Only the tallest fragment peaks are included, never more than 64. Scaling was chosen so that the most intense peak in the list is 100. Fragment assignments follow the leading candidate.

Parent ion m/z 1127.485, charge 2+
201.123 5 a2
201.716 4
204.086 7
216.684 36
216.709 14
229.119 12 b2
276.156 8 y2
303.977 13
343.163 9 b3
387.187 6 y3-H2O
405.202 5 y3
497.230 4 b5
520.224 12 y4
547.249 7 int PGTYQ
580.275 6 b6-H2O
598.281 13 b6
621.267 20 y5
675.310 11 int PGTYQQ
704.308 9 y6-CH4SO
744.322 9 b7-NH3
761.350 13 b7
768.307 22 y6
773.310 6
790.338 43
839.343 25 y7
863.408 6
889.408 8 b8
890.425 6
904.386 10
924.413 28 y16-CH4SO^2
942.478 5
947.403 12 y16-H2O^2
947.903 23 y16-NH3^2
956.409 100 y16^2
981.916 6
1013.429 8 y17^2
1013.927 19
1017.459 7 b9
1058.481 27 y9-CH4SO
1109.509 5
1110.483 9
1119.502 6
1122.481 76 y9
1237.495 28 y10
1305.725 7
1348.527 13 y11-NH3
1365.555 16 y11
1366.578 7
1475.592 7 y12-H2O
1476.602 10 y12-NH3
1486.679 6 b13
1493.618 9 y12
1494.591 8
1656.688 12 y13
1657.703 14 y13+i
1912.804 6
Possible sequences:
1) VENPGTYQQDPWAM(ox)TDEEK (0.99)
Formula: C96H140N24O37S
Calculated monoisotopic mass: 2252.9532 Da
Share of listed intensity explained: 73%
Cleavages seen: 14 of 18
Protein: AH receptor-interacting protein (AIP, Q7YRC1)
Residues: 157-175
Organism: Bos taurus
Precursor neutral mass: 2252.955 Da

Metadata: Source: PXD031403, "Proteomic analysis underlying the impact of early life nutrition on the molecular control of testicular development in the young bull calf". The specimen is from Bos taurus. Sample details: material: testes parenchyma. Protein digestion was performed with trypsin. Run on Q Exactive, fragmented with HCD.